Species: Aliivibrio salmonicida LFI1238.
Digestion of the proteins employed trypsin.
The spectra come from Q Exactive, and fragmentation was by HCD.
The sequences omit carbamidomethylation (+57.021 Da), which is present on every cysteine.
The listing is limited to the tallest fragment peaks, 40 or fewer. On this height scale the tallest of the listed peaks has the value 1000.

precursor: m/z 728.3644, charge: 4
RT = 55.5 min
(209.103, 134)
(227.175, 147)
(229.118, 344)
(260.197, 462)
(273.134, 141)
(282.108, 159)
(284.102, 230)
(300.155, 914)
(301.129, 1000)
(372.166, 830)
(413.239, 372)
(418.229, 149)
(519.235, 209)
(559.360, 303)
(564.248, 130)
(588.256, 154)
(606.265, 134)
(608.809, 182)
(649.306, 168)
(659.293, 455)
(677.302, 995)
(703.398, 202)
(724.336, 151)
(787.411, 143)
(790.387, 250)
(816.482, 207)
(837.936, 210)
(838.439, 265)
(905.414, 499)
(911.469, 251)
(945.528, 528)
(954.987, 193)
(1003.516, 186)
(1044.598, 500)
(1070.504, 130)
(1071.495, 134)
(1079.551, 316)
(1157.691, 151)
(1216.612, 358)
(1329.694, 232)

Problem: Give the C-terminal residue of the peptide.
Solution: Lysine, written K.

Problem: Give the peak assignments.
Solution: 260.197 is y2, 559.360 is y4, 1079.551 is y8, 1216.612 is y9, 608.809 is y9++, 1329.694 is y10, 787.411 is y12++, 837.936 is y13++, 911.469 is y14++, 954.987 is y15++, 1003.516 is y16++, 301.129 is b2, 372.166 is b3, 519.235 is b4, 606.265 is b5, 677.302 is b6, 790.387 is b7, 905.414 is b8, 588.256 is b5-H2O, 659.293 is b6-H2O, 1071.495 is b10-H2O, 273.134 is a2, 649.306 is a6, 209.103 is internal HA, 227.175 is internal IL, 229.118 is internal ID, 300.155 is internal AID, 564.248 is internal PSFTM, 838.439 is y13++ M+1

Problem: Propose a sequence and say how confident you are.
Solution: YHAFSAIDPSFTMILHNQYDWIIK - very high, 99%